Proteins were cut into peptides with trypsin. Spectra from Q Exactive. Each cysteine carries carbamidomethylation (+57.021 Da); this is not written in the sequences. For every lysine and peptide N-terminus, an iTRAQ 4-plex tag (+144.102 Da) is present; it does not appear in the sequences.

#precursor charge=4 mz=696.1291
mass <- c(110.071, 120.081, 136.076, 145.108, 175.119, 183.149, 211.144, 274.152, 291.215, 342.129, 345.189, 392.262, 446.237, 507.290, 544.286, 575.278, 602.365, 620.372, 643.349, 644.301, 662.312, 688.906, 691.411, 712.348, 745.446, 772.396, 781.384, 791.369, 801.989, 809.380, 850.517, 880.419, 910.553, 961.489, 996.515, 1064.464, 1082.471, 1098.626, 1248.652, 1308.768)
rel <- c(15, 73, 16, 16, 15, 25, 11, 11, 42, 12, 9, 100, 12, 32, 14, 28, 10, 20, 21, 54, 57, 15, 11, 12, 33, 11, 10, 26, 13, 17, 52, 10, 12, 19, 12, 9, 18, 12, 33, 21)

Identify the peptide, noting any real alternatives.
EATESFASDPILYRPVAVALDTK (secure)

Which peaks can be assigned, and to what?
* 392.262 = y2
* 120.081 = immonium F
* 662.312 = b5
* 644.301 = b5-H2O
* 850.517 = y14++
* 291.215 = y1
* 745.446 = y12++
* 507.290 = y3
* 575.278 = b4
* 791.369 = b6-H2O
* 183.149 = internal PI-CO
* 620.372 = y4
* 1082.471 = b9
* 809.380 = b6
* 145.108 = tag ion
* 136.076 = immonium Y
* 688.906 = y11++
* 801.989 = y13++
* 446.237 = b3
* 996.515 = b17++
* 211.144 = internal PI
* 274.152 = b1
* 691.411 = y5
* 880.419 = b7
* 602.365 = y4-H2O
* 781.384 = a6
* 345.189 = b2
* 1064.464 = b9-H2O

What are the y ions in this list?
y1, y2, y3, y4, y5, y11, y12, y13 and y14.

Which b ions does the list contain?
b1, b2, b3, b4, b5, b6, b7, b9 and b17.

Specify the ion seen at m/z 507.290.
m/z 507.290 is y3: the last 3 residues (DTK), charge 1+.